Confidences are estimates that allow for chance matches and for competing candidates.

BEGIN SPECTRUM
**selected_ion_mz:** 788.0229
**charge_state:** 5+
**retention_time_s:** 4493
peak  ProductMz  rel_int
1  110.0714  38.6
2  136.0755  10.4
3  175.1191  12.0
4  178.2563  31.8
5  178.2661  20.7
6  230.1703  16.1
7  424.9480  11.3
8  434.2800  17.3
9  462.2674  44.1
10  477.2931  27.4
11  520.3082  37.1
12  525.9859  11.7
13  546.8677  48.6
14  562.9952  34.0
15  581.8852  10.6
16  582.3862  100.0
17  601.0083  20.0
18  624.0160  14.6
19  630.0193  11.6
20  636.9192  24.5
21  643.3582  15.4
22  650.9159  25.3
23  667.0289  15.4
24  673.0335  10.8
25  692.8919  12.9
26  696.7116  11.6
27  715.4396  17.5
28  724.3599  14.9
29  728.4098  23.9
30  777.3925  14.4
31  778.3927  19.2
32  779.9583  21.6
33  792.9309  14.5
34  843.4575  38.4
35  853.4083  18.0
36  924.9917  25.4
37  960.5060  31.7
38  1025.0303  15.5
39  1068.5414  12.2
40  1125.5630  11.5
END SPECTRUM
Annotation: 110.0714 = immonium H; 136.0755 = immonium Y; 175.1191 = y1; 434.2800 = b6^3; 462.2674 = y4; 477.2931 = b7^3; 520.3082 = b8^3; 546.8677 = b4^2; 562.9952 = b9^3; 582.3862 = b5^2; 601.0083 = b10^3; 630.0193 = b11^3; 643.3582 = y8^2; 650.9159 = b6^2; 673.0335 = b12^3; 692.8919 = y9^2; 696.7116 = b13^3; 715.4396 = b7^2; 724.3599 = y6; 728.4098 = y10^2; 779.9583 = b8^2; 792.9309 = y11^2; 843.4575 = y12^2; 853.4083 = y7; 924.9917 = y13^2; 960.5060 = y14^2; 1025.0303 = y15^2; 1068.5414 = y16^2; 1125.5630 = y17^2
Peptide candidates:
1) (+304.21)-K(+304.21)LLEAHEEQNSEAYTEAVK(+304.21)EFDSISR (99%)
Formula: C154[13C]21H278N38[15N]6O57
Calculated mass: 3935.0734 Da
Precursor mass error: +1.2 ppm
Backbone bonds with an ion: 19 of 25
Protein match: Beta-soluble NSF attachment protein (Napb, P28663)
Measured neutral mass: 3935.078 Da
Residues the ladder does not order: K1-E4, F21-D22, S23-S25

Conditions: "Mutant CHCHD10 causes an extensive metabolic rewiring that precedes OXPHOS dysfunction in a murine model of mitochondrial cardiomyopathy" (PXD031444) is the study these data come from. The sample originates from Mus musculus. Heart tissue was minced, homogenized and lysed in 9 M urea, 50 mM Tris pH 8 with phosphatase and protease inhibitors. LC-MS/MS was run on an Orbitrap Fusion Lumos. Conditions of this sample: material: heart. Proteins were cut into peptides with trypsin. Recorded with HCD fragmentation (instrument: Orbitrap Fusion Lumos).